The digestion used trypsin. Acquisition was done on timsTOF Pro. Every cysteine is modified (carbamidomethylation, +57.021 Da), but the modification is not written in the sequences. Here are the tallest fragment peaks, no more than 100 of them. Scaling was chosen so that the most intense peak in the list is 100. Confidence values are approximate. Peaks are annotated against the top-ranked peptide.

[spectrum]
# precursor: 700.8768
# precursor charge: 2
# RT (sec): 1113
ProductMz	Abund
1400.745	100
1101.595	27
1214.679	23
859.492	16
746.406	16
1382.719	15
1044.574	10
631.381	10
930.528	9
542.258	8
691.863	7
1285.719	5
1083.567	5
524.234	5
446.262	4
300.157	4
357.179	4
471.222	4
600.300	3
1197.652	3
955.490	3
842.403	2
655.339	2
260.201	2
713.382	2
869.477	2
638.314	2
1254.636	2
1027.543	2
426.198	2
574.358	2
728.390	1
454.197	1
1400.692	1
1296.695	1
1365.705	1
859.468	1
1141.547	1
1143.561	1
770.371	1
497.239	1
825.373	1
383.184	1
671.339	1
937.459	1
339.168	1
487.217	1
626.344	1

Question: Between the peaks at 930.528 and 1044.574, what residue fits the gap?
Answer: With a residue mass of 114.043, asparagine (N) matches the gap of 114.046.

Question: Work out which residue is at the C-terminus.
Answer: K = lysine.

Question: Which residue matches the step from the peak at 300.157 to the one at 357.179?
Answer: The step is 57.022; glycine (G) has residue mass 57.021 and matches it.

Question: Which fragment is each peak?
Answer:
1400.75 prec
1101.60 y11
1214.68 y12
859.49 y8
746.41 y7
1044.57 y10
631.38 y6
930.53 y9
542.26 b6
1285.72 y13
446.26 y4
300.16 b3
357.18 b4
471.22 b5
1197.65 y12-NH3
955.49 b10
655.34 b7
260.20 y2
638.31 b7-NH3
1254.64 b13
1027.54 y10-NH3
574.36 y5
728.39 y7-H2O
454.20 b5-NH3
1141.55 b12
770.37 b8
339.17 b4-H2O

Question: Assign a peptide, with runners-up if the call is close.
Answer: DALGNAIDGKGEIK (prob. 99%)

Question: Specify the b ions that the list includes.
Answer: b3, b4, b5, b6, b7, b8, b10, b12 and b13.

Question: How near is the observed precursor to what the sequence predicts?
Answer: From the calculated m/z, 700.8726, an error of +5.9 ppm follows.

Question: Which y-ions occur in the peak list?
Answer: y2, y4, y5, y6, y7, y8, y9, y10, y11, y12 and y13.

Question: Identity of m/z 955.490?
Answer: Ion: b10. m/z: 955.490. Corresponds to the first 10 residues (DALGNAIDGK), charge 1+.